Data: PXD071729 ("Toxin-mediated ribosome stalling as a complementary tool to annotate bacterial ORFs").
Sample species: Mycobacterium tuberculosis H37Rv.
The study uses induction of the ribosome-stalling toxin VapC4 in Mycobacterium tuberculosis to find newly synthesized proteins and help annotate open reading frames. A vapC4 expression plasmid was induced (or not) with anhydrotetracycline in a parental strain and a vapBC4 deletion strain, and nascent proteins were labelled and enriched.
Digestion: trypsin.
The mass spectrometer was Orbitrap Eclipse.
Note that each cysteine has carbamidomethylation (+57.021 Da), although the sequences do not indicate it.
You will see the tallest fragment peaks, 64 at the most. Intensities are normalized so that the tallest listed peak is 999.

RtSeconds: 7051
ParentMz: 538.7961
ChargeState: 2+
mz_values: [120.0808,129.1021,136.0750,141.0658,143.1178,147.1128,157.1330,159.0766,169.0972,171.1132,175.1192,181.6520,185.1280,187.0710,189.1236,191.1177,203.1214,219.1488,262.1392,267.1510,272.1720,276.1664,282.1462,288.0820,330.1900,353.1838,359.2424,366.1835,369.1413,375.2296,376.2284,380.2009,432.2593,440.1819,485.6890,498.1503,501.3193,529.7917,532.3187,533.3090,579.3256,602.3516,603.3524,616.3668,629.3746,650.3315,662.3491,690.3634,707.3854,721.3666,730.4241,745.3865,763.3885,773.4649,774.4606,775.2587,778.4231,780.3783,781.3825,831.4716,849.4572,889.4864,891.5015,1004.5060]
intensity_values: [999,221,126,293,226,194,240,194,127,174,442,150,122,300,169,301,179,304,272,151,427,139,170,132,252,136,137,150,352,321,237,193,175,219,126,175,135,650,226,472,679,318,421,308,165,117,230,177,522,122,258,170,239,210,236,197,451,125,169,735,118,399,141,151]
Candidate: QGLAQGYALR
Estimated confidence: 0.99
Competing matches: none found
Mods: none
Formula: C47H77N15O14
Theoretical neutral mass: 1075.5774 Da
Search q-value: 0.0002
Protein's organism: Mycobacterium tuberculosis
Precursor neutral mass: 1075.578 Da
Residues the ladder does not order: Q1-G2, G6-Y7, A8-L9
Peak labels: 136.08 (imm Y), 175.12 (y1+), 282.15 (b3-NH3+), 353.18 (b4-NH3+), 359.24 (y3+), 529.79 (p-H2O++), 579.33 (y5+), 690.36 (y6-NH3+), 707.39 (y6+), 778.42 (y7+), 891.50 (y8+)
Likely co-fragmented peptide: VFTTQVAGVR (2+, m/z 539.31): 501.32 (y5+), 629.37 (y6+), 730.42 (y7+), 831.47 (y8+)